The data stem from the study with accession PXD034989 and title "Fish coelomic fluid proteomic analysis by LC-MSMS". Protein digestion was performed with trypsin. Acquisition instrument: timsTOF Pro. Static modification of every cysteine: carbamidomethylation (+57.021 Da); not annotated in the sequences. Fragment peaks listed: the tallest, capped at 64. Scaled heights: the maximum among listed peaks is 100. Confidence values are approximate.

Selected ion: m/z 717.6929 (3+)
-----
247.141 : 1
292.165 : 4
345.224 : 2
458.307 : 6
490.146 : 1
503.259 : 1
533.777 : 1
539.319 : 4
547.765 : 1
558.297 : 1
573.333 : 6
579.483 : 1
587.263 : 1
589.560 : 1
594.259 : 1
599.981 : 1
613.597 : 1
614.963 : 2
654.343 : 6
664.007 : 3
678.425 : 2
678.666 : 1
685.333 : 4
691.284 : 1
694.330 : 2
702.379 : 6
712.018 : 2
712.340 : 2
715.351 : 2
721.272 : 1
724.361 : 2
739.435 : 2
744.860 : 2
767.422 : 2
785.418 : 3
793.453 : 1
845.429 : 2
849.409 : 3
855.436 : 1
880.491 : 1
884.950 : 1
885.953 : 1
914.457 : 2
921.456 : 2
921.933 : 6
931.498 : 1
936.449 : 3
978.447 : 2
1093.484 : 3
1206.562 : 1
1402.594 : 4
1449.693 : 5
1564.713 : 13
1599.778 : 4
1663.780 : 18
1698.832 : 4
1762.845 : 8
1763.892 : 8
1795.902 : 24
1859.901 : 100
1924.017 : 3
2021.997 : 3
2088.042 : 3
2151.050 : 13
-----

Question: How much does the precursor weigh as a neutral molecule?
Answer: 2150.057 Da = 3 × (m/z − 1.00728).

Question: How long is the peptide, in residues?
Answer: Peptide length = 18 residues.

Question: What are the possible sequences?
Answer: YKPVVDKDLDEM(+15.99)EDILGR (confidence 99%)

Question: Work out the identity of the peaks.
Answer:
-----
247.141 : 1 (unassigned)
292.165 : 4 (b2)
345.224 : 2 (y3)
458.307 : 6 (y4)
490.146 : 1 (unassigned)
503.259 : 1 (unassigned)
533.777 : 1 (unassigned)
539.319 : 4 (int. PVVDK)
547.765 : 1 (unassigned)
558.297 : 1 (unassigned)
573.333 : 6 (y5)
579.483 : 1 (unassigned)
587.263 : 1 (unassigned)
589.560 : 1 (unassigned)
594.259 : 1 (unassigned)
599.981 : 1 (unassigned)
613.597 : 1 (unassigned)
614.963 : 2 (unassigned)
654.343 : 6 (int. PVVDKD)
664.007 : 3 (unassigned)
678.425 : 2 (unassigned)
678.666 : 1 (unassigned)
685.333 : 4 (unassigned)
691.284 : 1 (unassigned)
694.330 : 2 (unassigned)
702.379 : 6 (b6)
712.018 : 2 (precursor-NH3+++)
712.340 : 2 (unassigned)
715.351 : 2 (unassigned)
721.272 : 1 (unassigned)
724.361 : 2 (unassigned)
739.435 : 2 (unassigned)
744.860 : 2 (unassigned)
767.422 : 2 (unassigned)
785.418 : 3 (y7-CH4SO)
793.453 : 1 (unassigned)
845.429 : 2 (unassigned)
849.409 : 3 (y7)
855.436 : 1 (unassigned)
880.491 : 1 (unassigned)
884.950 : 1 (unassigned)
885.953 : 1 (unassigned)
914.457 : 2 (y8-CH4SO)
921.456 : 2 (y16-H2O++)
921.933 : 6 (y16-NH3++)
931.498 : 1 (unassigned)
936.449 : 3 (unassigned)
978.447 : 2 (y8)
1093.484 : 3 (y9)
1206.562 : 1 (y10)
1402.594 : 4 (unassigned)
1449.693 : 5 (b12)
1564.713 : 13 (y13)
1599.778 : 4 (y14-CH4SO)
1663.780 : 18 (y14)
1698.832 : 4 (unassigned)
1762.845 : 8 (y15)
1763.892 : 8 (unassigned)
1795.902 : 24 (y16-CH4SO)
1859.901 : 100 (y16)
1924.017 : 3 (unassigned)
2021.997 : 3 (unassigned)
2088.042 : 3 (unassigned)
2151.050 : 13 (precursor)
-----

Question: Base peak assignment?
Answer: The ion observed at m/z 1859.901 is y16. It represents the last 16 residues (PVVDKDLDEMEDILGR), charge 1+.

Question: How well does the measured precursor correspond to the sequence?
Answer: The calculated value is m/z 717.6928, and the resulting error is +0.2 ppm.

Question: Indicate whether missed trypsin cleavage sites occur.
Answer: 1 altogether: after K7.